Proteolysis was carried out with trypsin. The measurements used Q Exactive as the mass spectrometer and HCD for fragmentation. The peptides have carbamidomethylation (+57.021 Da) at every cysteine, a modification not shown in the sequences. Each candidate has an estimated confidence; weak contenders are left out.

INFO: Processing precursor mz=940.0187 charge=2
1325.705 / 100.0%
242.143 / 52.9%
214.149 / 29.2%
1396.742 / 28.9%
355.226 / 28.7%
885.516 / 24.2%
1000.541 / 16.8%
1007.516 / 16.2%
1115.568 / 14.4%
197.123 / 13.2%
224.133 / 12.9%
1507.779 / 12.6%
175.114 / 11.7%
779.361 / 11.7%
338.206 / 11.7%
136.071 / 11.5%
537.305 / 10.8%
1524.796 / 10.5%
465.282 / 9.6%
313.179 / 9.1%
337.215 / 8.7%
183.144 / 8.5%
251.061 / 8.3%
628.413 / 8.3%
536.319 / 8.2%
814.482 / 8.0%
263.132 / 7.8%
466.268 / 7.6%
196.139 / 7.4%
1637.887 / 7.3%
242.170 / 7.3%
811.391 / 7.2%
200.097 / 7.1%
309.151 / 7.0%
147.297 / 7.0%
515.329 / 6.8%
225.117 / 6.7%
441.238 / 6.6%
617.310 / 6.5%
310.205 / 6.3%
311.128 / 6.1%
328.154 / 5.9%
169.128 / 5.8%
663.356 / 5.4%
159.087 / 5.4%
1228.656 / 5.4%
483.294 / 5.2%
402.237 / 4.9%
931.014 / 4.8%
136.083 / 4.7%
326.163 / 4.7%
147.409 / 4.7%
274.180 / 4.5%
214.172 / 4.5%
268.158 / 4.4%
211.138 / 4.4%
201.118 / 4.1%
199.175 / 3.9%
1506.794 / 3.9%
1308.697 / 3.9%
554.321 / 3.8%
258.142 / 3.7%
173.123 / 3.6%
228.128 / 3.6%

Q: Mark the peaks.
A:
515.33	y(4)
628.41	y(5)
814.48	y(7)
885.52	y(8)
1000.54	y(9)
1115.57	y(10)
1228.66	y(11)
1325.71	y(12)
663.36	y(12)²⁺
1396.74	y(13)
1524.80	y(14)
1637.89	y(15)
483.29	b(4)
1506.79	y(14)-H2O
1507.78	y(14)-NH3
338.21	b(3)-NH3
465.28	b(4)-H2O
466.27	b(4)-NH3
536.32	b(5)-H2O
537.31	b(5)-NH3
931.01	prec-H2O²⁺

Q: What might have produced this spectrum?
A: QLIQAPIDDAGEILQVR, probability 99%

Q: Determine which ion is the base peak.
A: At m/z 1325.705: y(12), corresponding to the last 12 residues (PIDDAGEILQVR), charge 1+.

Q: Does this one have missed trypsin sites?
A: Count: 0.